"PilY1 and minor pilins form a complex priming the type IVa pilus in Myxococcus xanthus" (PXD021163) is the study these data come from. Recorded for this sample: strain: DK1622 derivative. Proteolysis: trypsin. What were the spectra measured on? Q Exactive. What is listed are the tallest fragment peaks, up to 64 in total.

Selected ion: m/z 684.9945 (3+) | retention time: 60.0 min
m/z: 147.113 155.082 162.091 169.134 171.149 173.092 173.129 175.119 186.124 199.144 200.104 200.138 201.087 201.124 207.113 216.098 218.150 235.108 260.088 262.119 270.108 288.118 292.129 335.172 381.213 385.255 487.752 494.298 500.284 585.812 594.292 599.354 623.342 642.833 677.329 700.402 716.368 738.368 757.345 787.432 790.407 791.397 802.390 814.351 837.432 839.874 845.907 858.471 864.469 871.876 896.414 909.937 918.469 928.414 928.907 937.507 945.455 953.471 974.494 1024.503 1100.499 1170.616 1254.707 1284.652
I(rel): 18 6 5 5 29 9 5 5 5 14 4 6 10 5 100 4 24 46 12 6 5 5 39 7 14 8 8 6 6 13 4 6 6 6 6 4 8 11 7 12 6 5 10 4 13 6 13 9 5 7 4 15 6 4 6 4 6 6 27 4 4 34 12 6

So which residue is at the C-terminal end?
Lysine (K).

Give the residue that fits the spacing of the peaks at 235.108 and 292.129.
Peak-to-peak difference 57.021; matches glycine (G), residue mass 57.021.

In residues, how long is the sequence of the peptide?
The peptide is 19 residues long.

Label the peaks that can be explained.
[(147.113, "y1"), (218.150, "y2"), (381.213, "y3"), (494.298, "y4"), (623.342, "y5"), (738.368, "y6"), (837.432, "y7"), (974.494, "y8"), (487.752, "y8++"), (1170.616, "y10"), (585.812, "y10++"), (1284.652, "y11"), (642.833, "y11++"), (716.368, "y12++"), (802.390, "y14++"), (845.907, "y15++"), (909.937, "y17++"), (945.455, "y18++"), (235.108, "b2"), (292.129, "b3"), (200.138, "y2-H2O"), (201.124, "y2-NH3"), (207.113, "a2"), (200.104, "int(AGA)"), (216.098, "int(GAS)"), (260.088, "int(SGD)"), (262.119, "int(FN)"), (677.329, "int(PVHVDE)")]

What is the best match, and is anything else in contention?
#1 YAGASGDFNPVHVDELYAK | 0.99

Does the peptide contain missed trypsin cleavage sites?
None present.

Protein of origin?
MaoC domain protein (MXAN_4672, Q1D3D5), residues 34 to 52.

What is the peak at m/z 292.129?
The peak at m/z 292.129 is b3: the first 3 residues (YAG), charge 1+.